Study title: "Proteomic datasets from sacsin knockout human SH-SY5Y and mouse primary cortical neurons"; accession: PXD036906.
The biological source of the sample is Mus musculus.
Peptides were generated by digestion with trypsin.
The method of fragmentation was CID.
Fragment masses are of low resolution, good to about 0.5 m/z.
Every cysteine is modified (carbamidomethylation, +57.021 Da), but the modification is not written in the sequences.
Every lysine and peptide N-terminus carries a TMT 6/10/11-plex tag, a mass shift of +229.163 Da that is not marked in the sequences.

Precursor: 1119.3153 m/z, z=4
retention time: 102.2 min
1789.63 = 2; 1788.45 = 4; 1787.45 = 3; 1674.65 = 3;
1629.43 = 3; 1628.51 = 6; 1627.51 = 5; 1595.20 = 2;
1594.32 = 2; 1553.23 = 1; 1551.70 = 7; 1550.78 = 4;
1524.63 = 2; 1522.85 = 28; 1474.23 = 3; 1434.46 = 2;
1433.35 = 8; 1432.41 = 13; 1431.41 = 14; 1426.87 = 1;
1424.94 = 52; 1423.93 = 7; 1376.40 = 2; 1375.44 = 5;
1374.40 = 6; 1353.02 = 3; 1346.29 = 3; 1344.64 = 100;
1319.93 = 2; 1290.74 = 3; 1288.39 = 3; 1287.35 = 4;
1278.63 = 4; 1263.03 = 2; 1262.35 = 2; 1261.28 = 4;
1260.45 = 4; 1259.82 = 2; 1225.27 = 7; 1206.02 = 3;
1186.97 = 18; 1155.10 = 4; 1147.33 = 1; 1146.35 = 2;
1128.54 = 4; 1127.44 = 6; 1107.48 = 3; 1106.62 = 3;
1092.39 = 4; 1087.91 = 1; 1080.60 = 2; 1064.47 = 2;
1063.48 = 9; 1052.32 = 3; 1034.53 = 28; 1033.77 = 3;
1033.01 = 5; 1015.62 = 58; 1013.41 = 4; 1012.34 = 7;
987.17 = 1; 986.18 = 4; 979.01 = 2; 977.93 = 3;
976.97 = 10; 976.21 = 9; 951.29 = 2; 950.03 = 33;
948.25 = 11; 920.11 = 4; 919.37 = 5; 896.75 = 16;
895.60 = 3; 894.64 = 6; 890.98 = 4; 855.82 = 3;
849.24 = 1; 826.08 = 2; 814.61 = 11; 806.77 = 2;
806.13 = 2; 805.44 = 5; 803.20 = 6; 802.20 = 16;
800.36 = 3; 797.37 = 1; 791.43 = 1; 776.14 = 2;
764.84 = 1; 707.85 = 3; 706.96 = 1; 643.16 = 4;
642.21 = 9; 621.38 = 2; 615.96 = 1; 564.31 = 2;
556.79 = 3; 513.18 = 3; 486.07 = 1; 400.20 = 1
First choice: GLLECPLDCSGPVCPAFCFIGGGAVQLQEPVGTKPER (prob. 0.99)
Elemental formula: C190[13C]8H315N49[15N]2O58S4 | Calculated mass: 4473.2359 Da | Precursor mass error: -0.9 ppm | Bond coverage: 16 of 36 | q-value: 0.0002 | Source protein: Tripartite motif-containing protein 46 (Trim46, Q7TNM2) | Measured neutral mass: 4473.232 Da | Order taken from the database: G1-L3, P6-L7, P12-V13, P15-F17, G23-R37
Ions assigned: b3 513.18 | b4 642.21 | b4 isotope 643.16 | b5 802.20 | b5 isotope 803.20 | y23+++ 896.75 | y15++ 919.37 | y16++ 948.25 | y24+++ 950.03 | y17++ 976.21 | b7 1012.34 | b7 isotope 1013.41 | y26+++ or y7 1015.62 | y18++ 1033.01 | y28+++ 1063.48 | y19++ 1106.62 | b8 1127.44 | b8 isotope 1128.54 | y20++ 1186.97 | b9 1287.35 | b9 isotope 1288.39 | y23++ 1344.64 | b11 1431.41 | b11 isotope 1432.41 | y27++ 1550.78 | y28++ 1594.32 | b13 1627.51 | b13 isotope 1628.51